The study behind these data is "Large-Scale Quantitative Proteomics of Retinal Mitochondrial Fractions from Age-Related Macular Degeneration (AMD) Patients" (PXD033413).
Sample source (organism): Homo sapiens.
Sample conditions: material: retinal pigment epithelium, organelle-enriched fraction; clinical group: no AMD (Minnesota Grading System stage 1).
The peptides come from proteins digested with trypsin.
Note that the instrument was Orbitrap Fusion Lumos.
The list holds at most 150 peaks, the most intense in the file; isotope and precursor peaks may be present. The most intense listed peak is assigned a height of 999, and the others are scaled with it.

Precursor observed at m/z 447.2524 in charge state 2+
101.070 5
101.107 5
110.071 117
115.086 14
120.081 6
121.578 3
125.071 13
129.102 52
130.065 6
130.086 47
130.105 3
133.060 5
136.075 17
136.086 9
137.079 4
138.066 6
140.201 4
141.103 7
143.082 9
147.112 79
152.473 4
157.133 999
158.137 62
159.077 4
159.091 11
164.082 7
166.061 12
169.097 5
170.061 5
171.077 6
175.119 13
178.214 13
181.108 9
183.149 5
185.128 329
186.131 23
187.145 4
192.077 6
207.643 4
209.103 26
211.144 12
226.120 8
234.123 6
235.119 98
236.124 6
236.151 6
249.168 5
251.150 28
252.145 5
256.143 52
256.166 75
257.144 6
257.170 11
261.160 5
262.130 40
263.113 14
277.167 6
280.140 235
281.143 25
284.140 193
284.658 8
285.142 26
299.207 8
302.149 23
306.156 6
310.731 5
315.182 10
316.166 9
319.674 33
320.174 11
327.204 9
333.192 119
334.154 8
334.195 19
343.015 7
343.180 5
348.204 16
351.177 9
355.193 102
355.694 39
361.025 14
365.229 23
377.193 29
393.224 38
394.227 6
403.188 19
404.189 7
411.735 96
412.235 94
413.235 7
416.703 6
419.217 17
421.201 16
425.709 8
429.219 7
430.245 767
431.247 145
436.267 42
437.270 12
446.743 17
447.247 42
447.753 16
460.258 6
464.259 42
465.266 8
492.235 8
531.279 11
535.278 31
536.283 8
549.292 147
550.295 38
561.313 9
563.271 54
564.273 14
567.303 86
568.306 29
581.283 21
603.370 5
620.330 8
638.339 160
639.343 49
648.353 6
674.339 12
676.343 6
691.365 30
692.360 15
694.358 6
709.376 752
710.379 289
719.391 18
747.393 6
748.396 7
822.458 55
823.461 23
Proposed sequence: ALAAHPWK
Chance of being right: 99%
PTMs: none; Theoretical neutral mass: 892.4919 Da; Matched intensity: 87%; Cleavages seen: 7 of 7
Assigned peaks: 147.112 is y_1; 333.192 is y_2; 430.245 is y_3; 567.303 is y_4; 638.339 is y_5; 319.674 is y_5^2; 709.376 is y_6; 355.193 is y_6^2; 822.458 is y_7; 411.735 is y_7^2; 185.128 is b_2; 256.166 is b_3; 327.204 is b_4; 464.259 is b_5; 561.313 is b_6; 747.393 is b_7; 129.102 is y_1-H2O; 130.086 is y_1-NH3; 315.182 is y_2-H2O; 316.166 is y_2-NH3; 412.235 is y_3-H2O; 549.292 is y_4-H2O; 157.133 is a_2; 299.207 is a_4; 436.267 is a_5; 115.086 is AA-CO internal; 143.082 is AA internal; 181.108 is AH-CO internal; 209.103 is AH internal; 235.119 is HP internal; 256.143 is PW-CO internal; 280.140 is AAH internal; 284.140 is PW internal; 306.156 is AHP internal; 377.193 is AAHP internal; 393.224 is LAAH internal; 492.235 is AHPW internal; 101.107 is imm(K); 110.071 is imm(H); 159.091 is imm(W); 130.105 is y_1-H2O M+1; 158.137 is a_2 M+1; 186.131 is b_2 M+1; 236.124 is HP internal M+1; 257.144 is PW-CO internal M+1; 257.170 is b_3 M+1; 281.143 is AAH internal M+1; 285.142 is PW internal M+1; 320.174 is y_5^2 M+1; 334.195 is y_2 M+1; 355.694 is y_6^2 M+1; 394.227 is LAAH internal M+1; 413.235 is y_3-H2O M+1; 431.247 is y_3 M+1; 437.270 is a_5 M+1; 465.266 is b_5 M+1; 550.295 is y_4-H2O M+1; 568.306 is y_4 M+1; 639.343 is y_5 M+1; 710.379 is y_6 M+1; 823.461 is y_7 M+1